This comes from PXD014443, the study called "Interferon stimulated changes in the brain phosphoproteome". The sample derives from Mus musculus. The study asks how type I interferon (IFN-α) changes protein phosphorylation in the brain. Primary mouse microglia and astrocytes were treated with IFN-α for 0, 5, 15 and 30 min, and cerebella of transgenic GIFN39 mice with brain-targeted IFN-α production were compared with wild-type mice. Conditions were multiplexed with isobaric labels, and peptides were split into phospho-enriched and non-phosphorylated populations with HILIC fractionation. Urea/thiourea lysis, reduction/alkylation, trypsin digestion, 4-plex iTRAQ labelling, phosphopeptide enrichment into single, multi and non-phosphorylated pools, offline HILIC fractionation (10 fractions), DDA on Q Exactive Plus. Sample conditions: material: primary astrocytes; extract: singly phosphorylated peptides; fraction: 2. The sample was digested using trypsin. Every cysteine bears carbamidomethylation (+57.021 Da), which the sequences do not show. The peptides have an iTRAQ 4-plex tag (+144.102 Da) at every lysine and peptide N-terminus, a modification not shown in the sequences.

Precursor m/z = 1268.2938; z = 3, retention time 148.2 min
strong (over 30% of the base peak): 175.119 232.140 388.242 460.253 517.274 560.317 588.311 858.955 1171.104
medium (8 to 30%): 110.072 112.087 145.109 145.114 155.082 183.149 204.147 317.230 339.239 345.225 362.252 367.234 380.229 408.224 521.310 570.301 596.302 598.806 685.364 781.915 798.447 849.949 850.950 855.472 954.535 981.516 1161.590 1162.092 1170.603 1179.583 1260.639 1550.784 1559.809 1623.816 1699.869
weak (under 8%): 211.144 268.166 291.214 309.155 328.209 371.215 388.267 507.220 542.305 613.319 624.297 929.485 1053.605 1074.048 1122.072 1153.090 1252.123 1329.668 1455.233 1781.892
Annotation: 175.119 is y1 +R; 388.242 is y3 +GR; 598.806 is y10 2+; 781.915 is y14 2+; 858.955 is y16 2+ +PG; 1122.072 is y22 2+; 1170.603 is y23 2+ +P; 232.140 is b1 +S; 345.225 is b2 +L; 460.253 is b3 +D; 517.274 is b4 +G; 588.311 is b5 +A; 685.364 is b6 +P; 798.447 is b7 +I; 855.472 is b8 +G; 954.535 is b9 +V; 1053.605 is b10 +V; 371.215 is y3-NH3; 613.319 is y5-H2O; 929.485 is y8-NH3; 1179.583 is y10-NH3; 1699.869 is y16-NH3; 849.949 is y16-H2O 2+; 1161.590 is y23-H2O 2+; 1162.092 is y23-NH3 2+; 570.301 is b5-H2O; 1559.809 is b15-H3PO4; 204.147 is a1; 317.230 is a2; 560.317 is a5; 155.082 is int. PG; 183.149 is int. PI-CO; 211.144 is int. PI; 268.166 is int. PIG; 309.155 is int. PGPG; 367.234 is int. PIGV; 408.224 is int. PGPGV; 521.310 is int. PGPGVI; 112.087 is Imm-R-NH3; 145.109 is whole tag; 1171.104 is y23 2+ isotope
Possible identities: {"SLDGAPIGVVDQS[Phospho]PPGEGSVPGPGVISYTTIQDGRR": "95%"}
Molecular formula: C158[13C]3H261N45[15N]O58P | Theoretical neutral mass: 3801.8696 Da | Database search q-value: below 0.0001 | Protein match: Band 4.1-like protein 2 (Epb41l2, O70318) | Protein's organism: Mus musculus | Observed mass: 3801.860 Da